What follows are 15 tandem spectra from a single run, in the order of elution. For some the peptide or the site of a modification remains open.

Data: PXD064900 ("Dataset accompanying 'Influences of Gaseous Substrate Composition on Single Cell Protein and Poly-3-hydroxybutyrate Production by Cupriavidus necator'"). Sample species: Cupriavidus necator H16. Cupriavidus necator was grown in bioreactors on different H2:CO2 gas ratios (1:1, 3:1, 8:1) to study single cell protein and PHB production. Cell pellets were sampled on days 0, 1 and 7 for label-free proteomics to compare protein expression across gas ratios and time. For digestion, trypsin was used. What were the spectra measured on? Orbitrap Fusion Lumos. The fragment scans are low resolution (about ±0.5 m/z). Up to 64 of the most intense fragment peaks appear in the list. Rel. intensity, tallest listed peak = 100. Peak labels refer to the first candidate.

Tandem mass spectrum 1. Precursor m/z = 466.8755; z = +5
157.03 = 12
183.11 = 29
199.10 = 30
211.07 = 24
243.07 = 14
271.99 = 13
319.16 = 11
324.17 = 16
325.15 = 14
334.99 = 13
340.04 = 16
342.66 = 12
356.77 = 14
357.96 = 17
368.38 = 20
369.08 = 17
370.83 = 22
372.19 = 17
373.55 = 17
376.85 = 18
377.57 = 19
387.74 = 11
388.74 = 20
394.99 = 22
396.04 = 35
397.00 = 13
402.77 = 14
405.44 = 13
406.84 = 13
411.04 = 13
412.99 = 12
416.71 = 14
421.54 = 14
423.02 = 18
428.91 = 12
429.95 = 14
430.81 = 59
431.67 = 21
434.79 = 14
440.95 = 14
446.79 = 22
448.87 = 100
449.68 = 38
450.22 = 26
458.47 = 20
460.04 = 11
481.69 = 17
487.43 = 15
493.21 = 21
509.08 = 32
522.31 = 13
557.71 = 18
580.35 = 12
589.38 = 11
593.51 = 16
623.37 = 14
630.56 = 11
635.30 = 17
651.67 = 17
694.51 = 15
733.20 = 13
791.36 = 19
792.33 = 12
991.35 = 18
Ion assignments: y3 372.19, y6 694.51, y7 791.36, y11++ 593.51, y11+++ 396.04, b3 324.17, b9++ 509.08, y5-NH3 580.35, a2 199.10, y7 13C 792.33
Peptide call: IIPLEPPKQEAPPEPPKPKPK (0.50); or another sequence or form (0.50)

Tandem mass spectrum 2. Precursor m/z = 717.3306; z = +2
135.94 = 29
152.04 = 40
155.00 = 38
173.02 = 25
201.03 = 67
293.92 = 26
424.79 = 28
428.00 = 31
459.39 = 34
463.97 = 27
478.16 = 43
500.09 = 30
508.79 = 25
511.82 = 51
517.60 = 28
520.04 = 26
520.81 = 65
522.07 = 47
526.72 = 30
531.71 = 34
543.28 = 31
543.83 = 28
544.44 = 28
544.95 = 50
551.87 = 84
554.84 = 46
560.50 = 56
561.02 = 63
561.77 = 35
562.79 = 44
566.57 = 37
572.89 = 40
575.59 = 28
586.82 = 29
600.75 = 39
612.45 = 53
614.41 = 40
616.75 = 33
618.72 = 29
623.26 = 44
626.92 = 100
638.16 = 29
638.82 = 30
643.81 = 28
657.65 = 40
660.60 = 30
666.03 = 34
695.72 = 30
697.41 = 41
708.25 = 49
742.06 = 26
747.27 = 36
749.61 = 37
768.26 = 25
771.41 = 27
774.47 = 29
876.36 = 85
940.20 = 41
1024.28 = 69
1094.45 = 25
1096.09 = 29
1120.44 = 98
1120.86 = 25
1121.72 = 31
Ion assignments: y6 747.27, y7 876.36, y9 1120.44, y9++ 561.02, b2 201.03, a2 173.02, precursor-H2O++ 708.25
Peptide call: AELPFEEQDEAR (0.80); or another sequence or form (0.20)

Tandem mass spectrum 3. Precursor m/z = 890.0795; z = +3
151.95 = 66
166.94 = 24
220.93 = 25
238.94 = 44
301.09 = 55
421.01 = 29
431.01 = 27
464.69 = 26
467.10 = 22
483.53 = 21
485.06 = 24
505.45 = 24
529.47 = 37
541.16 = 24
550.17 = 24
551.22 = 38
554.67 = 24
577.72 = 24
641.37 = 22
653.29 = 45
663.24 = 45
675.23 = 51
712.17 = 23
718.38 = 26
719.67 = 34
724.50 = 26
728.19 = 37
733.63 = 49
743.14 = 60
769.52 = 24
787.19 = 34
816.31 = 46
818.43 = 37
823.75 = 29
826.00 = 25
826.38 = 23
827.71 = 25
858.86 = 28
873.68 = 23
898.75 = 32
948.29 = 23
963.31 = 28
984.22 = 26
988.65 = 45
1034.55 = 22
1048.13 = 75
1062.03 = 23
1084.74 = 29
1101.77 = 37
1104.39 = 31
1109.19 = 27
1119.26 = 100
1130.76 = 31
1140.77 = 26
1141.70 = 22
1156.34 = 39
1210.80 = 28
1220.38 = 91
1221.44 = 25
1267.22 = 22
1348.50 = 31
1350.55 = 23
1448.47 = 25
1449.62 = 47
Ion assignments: y3 485.06, y5 743.14, y8 1048.13, y9 1119.26, y10 1220.38, y15++ 898.75, b4 301.09, b14++ 675.23, b15 1448.47, b20++ 963.31, y3-H2O 467.10, a6 431.01, y10 13C 1221.44
Peptide call: ASAATGEVKGSYLNVTAGTM(+15.99)EEM(+15.99)YR (0.90)
Chemical formula: C111H178N30O42S2
Matched intensity: 28%
Backbone bonds with an ion: 8 of 24

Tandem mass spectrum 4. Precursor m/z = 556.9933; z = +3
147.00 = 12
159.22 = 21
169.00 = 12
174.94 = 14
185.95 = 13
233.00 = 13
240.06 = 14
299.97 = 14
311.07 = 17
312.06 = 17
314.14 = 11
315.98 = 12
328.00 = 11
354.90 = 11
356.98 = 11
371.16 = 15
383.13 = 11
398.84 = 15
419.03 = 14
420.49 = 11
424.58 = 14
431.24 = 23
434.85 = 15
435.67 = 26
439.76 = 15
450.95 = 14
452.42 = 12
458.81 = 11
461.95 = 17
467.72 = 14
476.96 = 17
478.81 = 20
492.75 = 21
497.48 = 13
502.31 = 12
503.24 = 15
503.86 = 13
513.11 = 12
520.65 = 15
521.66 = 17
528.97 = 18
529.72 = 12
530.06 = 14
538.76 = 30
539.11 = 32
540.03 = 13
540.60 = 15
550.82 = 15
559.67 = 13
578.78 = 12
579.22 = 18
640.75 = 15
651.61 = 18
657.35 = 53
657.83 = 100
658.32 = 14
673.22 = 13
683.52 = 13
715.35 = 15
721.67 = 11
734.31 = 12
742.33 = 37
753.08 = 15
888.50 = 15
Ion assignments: -
Peptide call: none found

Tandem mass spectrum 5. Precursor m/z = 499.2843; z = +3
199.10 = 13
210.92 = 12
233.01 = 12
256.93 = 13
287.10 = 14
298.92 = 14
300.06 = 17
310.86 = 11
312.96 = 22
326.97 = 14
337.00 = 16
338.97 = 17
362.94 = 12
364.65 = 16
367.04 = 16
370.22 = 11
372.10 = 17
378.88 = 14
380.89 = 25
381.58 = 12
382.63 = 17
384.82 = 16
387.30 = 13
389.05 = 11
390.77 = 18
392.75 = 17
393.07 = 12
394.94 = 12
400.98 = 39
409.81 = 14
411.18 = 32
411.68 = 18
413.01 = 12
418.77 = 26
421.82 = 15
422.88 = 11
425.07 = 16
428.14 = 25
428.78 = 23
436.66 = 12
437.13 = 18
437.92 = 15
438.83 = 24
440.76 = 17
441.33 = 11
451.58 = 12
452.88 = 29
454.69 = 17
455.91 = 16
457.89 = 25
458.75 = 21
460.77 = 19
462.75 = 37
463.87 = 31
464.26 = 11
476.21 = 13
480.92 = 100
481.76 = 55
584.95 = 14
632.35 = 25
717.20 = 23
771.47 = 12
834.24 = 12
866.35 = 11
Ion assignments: -
Peptide call: unknown

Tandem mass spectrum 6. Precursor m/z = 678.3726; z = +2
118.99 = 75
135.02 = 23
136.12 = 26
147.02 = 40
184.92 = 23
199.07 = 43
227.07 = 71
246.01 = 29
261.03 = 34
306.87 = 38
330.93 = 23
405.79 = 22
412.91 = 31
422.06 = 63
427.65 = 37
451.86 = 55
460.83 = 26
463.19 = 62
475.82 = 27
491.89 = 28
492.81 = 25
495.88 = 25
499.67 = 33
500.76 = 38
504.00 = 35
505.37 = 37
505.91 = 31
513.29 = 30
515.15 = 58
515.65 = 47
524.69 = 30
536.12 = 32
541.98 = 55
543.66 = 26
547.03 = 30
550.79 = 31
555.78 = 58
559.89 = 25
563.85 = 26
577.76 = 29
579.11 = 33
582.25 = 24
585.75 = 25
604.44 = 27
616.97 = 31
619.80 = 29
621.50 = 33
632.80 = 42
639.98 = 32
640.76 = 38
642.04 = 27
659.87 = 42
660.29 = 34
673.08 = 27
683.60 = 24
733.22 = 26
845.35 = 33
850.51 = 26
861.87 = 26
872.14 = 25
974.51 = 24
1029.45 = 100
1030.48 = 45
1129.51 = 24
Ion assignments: -
Peptide call: no confident match

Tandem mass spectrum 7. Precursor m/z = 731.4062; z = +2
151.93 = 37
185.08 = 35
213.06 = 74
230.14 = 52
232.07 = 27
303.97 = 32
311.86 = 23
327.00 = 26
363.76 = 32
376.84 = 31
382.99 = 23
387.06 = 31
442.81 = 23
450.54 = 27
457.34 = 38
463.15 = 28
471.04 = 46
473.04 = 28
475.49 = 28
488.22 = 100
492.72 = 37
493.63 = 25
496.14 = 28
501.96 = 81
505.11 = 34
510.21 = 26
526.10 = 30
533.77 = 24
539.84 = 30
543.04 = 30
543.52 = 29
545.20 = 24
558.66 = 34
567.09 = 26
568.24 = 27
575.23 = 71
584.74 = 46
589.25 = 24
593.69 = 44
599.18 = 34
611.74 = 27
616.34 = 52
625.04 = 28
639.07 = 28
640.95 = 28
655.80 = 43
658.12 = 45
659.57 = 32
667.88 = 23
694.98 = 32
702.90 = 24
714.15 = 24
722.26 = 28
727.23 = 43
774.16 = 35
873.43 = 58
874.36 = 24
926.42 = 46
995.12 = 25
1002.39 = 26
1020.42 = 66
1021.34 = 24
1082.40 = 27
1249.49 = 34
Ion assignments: y4 488.22, y5 545.20, y6 616.34, y8 873.43, y9 1020.42, y10++ 575.23, y11 1249.49, b2 213.06, b5 589.25, y9-H2O 1002.39, a2 185.08, precursor-H2O++ 722.26, y8 13C 874.36, y9 13C 1021.34
Peptide call: VLTQFEQAGLLSR (0.80); or another sequence or form (0.20)

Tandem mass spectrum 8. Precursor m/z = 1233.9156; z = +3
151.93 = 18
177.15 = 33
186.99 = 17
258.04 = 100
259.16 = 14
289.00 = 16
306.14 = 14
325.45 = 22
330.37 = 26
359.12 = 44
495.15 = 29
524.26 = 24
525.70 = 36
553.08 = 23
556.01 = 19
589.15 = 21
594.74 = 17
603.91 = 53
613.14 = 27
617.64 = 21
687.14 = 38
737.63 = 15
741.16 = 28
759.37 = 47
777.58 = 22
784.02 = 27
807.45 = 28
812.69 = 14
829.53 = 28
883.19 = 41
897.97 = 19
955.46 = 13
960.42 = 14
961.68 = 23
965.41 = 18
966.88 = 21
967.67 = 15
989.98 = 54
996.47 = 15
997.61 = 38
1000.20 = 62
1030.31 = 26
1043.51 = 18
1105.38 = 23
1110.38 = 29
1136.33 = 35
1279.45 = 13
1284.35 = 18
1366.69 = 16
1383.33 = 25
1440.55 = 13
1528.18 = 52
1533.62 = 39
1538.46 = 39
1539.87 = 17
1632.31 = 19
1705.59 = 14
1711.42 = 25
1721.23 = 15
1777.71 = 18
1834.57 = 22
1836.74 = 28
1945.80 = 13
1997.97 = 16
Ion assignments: -
Peptide call: not identified

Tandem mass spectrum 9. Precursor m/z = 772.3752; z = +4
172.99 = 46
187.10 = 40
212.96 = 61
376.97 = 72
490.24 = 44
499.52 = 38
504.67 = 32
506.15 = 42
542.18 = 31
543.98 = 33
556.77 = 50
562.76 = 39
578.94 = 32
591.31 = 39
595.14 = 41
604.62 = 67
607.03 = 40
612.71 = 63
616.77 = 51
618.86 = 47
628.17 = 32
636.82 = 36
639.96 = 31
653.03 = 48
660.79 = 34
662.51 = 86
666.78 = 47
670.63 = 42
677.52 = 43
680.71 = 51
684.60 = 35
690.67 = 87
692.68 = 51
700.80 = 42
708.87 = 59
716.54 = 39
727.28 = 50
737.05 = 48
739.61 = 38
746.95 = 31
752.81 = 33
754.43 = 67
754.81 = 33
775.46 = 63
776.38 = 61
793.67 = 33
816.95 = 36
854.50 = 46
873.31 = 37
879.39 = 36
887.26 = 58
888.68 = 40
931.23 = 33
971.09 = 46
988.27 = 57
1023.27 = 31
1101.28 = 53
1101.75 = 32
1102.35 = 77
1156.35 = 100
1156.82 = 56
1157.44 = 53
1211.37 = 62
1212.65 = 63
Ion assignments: y3 376.97, y4 490.24, y5 591.31, y7 775.46, y16++ 887.26, b8 931.23, b9 988.27, b10 1101.28, b21++ 1156.35
Peptide call: NTHFTNTDGIPDPNHYTTAVDLATLTTR (0.90)
Chemical formula: C133H204N38O47
Matched intensity: 17%
Backbone bonds with an ion: 8 of 27
Species: Cupriavidus necator

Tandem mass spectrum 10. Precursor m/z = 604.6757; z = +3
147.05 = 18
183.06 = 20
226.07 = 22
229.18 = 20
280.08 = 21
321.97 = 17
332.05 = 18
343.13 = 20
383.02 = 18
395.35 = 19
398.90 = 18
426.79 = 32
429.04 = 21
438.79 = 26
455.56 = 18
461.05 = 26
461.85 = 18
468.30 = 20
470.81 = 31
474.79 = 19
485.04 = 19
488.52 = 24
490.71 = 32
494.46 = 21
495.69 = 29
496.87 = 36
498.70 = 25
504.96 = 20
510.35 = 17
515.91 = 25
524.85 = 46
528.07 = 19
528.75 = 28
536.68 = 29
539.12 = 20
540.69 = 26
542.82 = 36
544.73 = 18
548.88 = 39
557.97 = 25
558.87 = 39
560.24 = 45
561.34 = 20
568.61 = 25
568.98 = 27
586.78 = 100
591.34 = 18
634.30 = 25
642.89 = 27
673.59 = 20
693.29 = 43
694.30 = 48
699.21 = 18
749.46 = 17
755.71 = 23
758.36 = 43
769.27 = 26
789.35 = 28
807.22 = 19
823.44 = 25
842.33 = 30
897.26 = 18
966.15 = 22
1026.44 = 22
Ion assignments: y1 147.05, y5 560.24, y10++ 557.97, y12++ 642.89, y12+++ 429.04, y13++ 693.29, y14++ 758.36, b5 528.07, b8 769.27, b9 897.26, b10 1026.44, b3-H2O 280.08, y5 13C 561.34
Peptide call: (-17.03)-QSVETGLAKEILGDKLK (0.90)
Chemical formula: C80H138N20O27
Matched intensity: 21%
Backbone bonds with an ion: 9 of 16
Species: Cupriavidus necator

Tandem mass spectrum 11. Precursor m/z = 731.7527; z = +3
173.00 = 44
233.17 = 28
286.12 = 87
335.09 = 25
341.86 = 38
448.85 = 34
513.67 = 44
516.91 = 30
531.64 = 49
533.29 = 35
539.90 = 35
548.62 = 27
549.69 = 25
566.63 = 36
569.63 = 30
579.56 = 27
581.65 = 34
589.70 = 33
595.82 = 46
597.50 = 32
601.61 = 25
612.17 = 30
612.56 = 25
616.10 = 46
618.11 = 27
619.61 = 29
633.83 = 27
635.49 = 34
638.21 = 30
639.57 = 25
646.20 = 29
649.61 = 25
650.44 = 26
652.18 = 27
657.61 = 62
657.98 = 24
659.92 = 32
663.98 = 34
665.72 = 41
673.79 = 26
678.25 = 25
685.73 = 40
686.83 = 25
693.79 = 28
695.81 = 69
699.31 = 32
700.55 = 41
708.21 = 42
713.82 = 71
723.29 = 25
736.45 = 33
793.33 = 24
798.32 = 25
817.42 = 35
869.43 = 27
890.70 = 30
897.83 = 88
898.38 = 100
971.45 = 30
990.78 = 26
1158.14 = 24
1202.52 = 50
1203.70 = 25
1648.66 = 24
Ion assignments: y6 699.31, y7 798.32, y14++ 793.33, y15+++ 566.63, y16++ 898.38, b2 173.00, b3 286.12, b7 708.21
Peptide call: TALIPLVM(+15.99)VVNNNVPARDLK (0.75); or another sequence or form (0.25)

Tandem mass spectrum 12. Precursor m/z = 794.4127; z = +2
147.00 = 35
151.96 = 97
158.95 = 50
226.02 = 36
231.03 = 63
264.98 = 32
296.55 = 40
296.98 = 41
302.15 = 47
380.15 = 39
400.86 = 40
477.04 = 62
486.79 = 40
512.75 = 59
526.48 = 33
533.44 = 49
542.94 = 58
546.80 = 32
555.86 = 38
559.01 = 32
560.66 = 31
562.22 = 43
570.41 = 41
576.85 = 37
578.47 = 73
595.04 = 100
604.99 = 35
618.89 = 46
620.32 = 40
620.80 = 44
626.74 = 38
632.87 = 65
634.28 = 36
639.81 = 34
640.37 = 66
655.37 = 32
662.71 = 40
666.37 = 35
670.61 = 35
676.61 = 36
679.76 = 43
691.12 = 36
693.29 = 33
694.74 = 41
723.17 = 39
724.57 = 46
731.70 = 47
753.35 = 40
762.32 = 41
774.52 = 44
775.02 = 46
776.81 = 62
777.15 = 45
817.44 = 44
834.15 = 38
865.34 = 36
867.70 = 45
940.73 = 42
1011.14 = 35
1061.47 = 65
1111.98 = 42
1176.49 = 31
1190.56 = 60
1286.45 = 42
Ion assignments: -
Peptide call: unidentified

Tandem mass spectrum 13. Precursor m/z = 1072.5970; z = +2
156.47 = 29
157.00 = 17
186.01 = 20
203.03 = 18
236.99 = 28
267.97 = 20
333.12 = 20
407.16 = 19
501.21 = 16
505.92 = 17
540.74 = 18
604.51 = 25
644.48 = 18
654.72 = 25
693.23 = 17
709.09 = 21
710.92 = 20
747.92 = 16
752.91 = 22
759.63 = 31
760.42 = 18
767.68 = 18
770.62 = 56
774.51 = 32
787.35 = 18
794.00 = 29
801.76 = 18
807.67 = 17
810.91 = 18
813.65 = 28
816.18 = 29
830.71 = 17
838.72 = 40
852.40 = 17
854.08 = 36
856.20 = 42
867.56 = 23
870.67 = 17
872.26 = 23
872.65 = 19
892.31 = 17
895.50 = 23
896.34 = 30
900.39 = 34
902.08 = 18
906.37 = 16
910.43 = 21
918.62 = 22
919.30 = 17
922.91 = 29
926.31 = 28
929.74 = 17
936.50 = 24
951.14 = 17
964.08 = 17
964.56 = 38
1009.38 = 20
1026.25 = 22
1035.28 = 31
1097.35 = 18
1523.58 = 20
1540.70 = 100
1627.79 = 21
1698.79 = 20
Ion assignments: y9 964.56, y10 1035.28, y15 1540.70, y16 1627.79, y17 1698.79, y18++ 906.37, b2 186.01, b3 333.12, y1-H2O 157.00
Peptide call: ANFLASPPLVVAYAIAGNVTR (0.55); or another sequence or form (0.45)

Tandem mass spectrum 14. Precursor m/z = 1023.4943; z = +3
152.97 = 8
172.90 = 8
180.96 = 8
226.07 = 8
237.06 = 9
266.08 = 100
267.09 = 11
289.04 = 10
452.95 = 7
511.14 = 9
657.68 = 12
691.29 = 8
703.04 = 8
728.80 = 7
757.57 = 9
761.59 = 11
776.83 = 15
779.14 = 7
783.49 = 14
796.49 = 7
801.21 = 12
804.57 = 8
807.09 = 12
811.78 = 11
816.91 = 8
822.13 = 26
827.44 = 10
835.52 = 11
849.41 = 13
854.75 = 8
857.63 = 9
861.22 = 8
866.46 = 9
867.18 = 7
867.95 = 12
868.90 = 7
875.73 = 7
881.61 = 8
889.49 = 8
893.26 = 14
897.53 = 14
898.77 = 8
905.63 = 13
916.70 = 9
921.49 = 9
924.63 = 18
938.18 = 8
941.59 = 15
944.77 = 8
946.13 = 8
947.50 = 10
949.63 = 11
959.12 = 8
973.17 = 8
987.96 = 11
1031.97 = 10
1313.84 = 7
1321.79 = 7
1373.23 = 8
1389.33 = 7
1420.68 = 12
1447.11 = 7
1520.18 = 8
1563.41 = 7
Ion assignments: -
Peptide call: no peptide assigned

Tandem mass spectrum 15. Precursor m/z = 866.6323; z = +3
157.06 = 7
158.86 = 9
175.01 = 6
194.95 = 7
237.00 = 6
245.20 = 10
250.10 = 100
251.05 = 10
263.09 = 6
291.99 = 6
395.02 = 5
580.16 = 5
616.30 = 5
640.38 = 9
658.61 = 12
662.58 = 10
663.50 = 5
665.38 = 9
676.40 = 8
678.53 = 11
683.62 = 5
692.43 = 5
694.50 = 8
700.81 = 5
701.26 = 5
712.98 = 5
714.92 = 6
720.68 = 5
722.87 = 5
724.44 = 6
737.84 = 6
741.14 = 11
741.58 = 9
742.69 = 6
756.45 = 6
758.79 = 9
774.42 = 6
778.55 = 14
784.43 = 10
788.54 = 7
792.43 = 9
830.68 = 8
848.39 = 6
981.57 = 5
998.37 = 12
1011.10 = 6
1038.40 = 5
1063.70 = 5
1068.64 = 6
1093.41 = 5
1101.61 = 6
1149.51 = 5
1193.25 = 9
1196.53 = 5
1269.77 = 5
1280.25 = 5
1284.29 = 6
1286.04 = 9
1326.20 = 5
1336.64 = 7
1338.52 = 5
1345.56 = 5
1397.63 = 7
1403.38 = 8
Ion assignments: -
Peptide call: no peptide assigned